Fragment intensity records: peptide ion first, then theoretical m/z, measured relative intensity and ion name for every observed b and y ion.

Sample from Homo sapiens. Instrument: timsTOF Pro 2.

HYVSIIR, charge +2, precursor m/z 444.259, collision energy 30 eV
401.287 999 <y3>
488.319 562 <y4>
587.388 890 <y5>
600.314 554 <b5>
750.451 554 <y6>

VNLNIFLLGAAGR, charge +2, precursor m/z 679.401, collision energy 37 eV
214.119 101 <b2>
232.140 83 <y2>
303.178 86 <y3>
327.203 230 <b3>
374.215 126 <y4>
431.236 82 <y5>
441.246 252 <b4>
544.320 280 <y6>
554.330 120 <b5>
657.404 564 <y7>
701.398 260 <b6>
804.473 999 <y8>
814.482 59 <b7>
917.557 229 <y9>
927.566 56 <b8>
1031.600 141 <y10>
1144.684 32 <y11>
1258.727 84 <y12>

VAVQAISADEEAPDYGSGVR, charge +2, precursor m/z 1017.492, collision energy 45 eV
398.240 999 <b4>
469.277 836 <b5>
582.361 727 <b6>
850.405 217 <y8>
855.457 304 <b9>
921.442 771 <y9>
1050.485 217 <y10>
1113.542 98 <b11>
1179.528 271 <y11>
1184.579 945 <b12>
1294.555 934 <y12>
1365.592 109 <y13>
1452.624 261 <y14>
1565.708 434 <y15>

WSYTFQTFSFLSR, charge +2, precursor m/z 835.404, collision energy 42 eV
262.151 411 <y2>
274.119 511 <b2>
375.235 916 <y3>
437.182 488 <b3>
522.303 366 <y4>
538.230 455 <b4>
609.336 760 <y5>
685.298 255 <b5>
756.404 566 <y6>
813.357 411 <b6>
857.452 777 <y7>
914.404 289 <b7>
985.510 999 <y8>
1061.473 200 <b8>
1132.579 833 <y9>
1233.626 483 <y10>
1396.690 261 <y11>
1483.722 350 <y12>